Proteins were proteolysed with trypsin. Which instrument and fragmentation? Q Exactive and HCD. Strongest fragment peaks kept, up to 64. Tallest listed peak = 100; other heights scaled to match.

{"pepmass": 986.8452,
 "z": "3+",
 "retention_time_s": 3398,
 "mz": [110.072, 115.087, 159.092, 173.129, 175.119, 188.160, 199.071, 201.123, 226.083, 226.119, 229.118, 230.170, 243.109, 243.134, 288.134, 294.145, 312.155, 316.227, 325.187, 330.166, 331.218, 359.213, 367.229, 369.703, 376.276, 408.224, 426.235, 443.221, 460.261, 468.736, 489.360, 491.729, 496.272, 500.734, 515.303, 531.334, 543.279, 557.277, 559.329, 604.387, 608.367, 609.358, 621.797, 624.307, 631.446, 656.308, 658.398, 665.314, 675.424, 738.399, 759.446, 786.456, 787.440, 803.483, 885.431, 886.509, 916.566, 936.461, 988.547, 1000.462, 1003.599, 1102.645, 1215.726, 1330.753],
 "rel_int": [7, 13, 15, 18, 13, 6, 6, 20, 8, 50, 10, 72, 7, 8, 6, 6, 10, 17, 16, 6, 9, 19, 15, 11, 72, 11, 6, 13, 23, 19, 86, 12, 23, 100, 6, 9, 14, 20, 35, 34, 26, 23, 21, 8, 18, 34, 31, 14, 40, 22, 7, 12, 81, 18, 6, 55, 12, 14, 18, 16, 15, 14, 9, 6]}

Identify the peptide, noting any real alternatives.
[TMT6plex]-HELEM[Oxidation]DLESLEAANQSLQADLK[TMT6plex], probability 0.99

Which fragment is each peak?
immonium H 110.07 | int(SL-CO) 173.13 | int(SL) 201.12 | int(DL) 229.12 | whole tag 230.17 | int(NQ) 243.11 | int(EL) 243.13 | int(LES-H2O) 312.16 | int(LES) 330.17 | b1 367.23 | b4++ 369.70 | y1 376.28 | b5++ 443.22 | y2 489.36 | b6-H2O++ 491.73 | b2 496.27 | b6++ 500.73 | b7++ 557.28 | y3 604.39 | b3 609.36 | b8++ 621.80 | b9-H2O++ 656.31 | y4-NH3 658.40 | b9++ 665.31 | y4 675.42 | b4 738.40 | y5-NH3 786.46 | y5 803.48 | b5 885.43 | y6 916.57 | b6-CH4SO 936.46 | b6 1000.46 | y7 1003.60
Another precursor seems to contribute: [TMT6plex]-ETVVEVPQVTWEDIGGLEDVK[TMT6plex]R, 3+, precursor 986.21. Ions: y1 175.12 | b2 460.26 | b3 559.33 | y3 631.45 | b5 787.44 | b6 886.51 | y8 1102.65 | y9 1215.73 | y10 1330.75